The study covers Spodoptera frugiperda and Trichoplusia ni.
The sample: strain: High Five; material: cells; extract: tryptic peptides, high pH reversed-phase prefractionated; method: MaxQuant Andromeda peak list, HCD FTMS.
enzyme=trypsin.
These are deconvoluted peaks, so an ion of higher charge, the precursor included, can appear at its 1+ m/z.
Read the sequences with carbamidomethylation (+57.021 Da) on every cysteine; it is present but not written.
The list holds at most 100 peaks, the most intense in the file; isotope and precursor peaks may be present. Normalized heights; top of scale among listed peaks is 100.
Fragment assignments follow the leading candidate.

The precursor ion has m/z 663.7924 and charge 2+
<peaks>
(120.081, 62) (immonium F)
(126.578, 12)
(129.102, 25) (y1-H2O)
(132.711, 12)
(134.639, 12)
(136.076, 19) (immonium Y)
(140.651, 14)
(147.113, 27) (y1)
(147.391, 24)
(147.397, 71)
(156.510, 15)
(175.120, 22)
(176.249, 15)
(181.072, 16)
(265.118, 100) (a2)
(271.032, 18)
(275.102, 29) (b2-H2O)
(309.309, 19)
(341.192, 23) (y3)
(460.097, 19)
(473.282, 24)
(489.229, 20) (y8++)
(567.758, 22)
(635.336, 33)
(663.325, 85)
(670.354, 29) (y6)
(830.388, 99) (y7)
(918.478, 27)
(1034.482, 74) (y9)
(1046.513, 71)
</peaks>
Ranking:
1. EYGFCTIDGHK - very strong, 99%
Modifications: only the fixed ones
Calculated mass: 1325.5710 Da
Intensity explained: 49%
Bonds covered: 6 of 10
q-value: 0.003
Taxon: Trichoplusia ni
Neutral mass: 1325.570 Da
Residues the ladder does not order: E1-Y2, T6-D8, G9-H10